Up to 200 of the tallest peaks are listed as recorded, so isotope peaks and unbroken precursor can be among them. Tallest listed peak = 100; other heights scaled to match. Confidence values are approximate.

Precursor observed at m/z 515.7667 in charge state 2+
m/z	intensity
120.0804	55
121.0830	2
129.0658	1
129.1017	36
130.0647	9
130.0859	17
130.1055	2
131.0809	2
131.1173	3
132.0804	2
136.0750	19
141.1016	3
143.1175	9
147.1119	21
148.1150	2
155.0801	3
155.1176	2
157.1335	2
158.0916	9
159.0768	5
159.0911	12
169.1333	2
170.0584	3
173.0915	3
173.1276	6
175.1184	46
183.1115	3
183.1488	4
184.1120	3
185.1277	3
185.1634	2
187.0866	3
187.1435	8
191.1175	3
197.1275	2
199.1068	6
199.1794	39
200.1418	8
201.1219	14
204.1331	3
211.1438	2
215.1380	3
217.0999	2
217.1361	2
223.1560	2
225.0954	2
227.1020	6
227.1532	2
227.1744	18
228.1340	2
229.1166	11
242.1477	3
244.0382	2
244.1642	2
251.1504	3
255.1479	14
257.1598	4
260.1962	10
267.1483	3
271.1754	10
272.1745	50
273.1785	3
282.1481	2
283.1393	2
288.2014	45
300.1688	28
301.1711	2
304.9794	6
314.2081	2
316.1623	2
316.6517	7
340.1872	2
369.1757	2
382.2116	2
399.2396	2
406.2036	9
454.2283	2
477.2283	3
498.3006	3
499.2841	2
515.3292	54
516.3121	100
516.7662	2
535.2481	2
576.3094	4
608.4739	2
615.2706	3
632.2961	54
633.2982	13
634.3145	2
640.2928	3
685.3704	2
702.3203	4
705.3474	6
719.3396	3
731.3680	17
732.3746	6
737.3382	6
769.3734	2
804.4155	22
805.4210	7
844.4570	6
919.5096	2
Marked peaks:
y6	632.30
a2	272.17
y1	175.12
b2	300.17
y7	731.37
y6 M+1	633.30
imm. W	159.09
y1-17	158.09
y4	406.20
y6^2+	316.65
y7 M+1	732.37
y8	844.46
a2 M+1	273.18
y6-17	615.27
y5	535.25
b2 M+1	301.17
b3	399.24
Best candidate: WLVPESSGR, 0.99
Elemental formula: C46H71N13O14
Calculated monoisotopic mass: 1029.5243 Da
Mass error: -5.3 ppm
Matched intensity: 28%
Backbone bonds with an ion: 6 of 8
Source protein: DDB1- and CUL4-associated factor 15 (Dcaf15, Q6PFH3)

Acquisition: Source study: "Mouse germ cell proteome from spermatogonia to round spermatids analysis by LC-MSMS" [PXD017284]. In terms of species, the sample is from Mus musculus. Experimental condition: material: male germ cells; fraction: fraction 3. Protein digestion was performed with trypsin. Instrument: Q Exactive HF (fragmentation by HCD).